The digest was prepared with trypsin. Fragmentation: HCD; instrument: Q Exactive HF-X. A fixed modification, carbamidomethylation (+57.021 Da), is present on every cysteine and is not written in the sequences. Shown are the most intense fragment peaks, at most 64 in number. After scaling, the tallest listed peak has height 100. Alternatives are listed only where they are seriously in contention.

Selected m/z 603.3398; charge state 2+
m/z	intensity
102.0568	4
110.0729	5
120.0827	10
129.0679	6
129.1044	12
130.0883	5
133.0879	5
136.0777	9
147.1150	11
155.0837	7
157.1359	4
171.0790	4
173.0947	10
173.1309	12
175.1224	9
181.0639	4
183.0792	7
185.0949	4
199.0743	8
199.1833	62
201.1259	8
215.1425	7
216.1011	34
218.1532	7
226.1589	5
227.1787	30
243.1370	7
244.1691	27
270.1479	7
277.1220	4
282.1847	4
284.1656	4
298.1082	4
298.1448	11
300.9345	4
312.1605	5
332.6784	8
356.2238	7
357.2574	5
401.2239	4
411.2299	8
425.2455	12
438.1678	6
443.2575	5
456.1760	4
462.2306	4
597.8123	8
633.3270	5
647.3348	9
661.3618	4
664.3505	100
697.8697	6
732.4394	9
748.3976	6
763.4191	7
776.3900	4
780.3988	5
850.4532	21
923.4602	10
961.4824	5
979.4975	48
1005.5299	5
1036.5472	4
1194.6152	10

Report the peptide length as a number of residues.
The peptide has 11 residues.

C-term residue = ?
R, that is, arginine.

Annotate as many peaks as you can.
175.1224 [y_1 +R]; 664.3505 [y_6]; 332.6784 [y_6²⁺]; 763.4191 [y_7 +V]; 850.4532 [y_8 +S]; 979.4975 [y_9 +E]; 227.1787 [b_2 +LI]; 356.2238 [b_3 +E]; 443.2575 [b_4 +S]; 961.4824 [y_9-H2O]; 425.2455 [b_4-H2O]; 199.1833 [a_2]; 215.1425 [int(IE-CO)]; 243.1370 [int(IE)]; 284.1656 [int(SVP)]; 102.0568 [imm E]; 120.0827 [imm F]

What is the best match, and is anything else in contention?
LIESVPFSSAR
Estimated confidence: almost certain, 99%
Probable co-eluting peptide: TNVTTVGTIFDKADEAK, 3+, precursor 603.99. Ions: 147.1150 [y_1]; 216.1011 [b_2]; 218.1532 [y_2]; 661.3618 [y_6]; 776.3900 [y_7]; 923.4602 [y_8]; 1036.5472 [y_9]; 1194.6152 [y_11]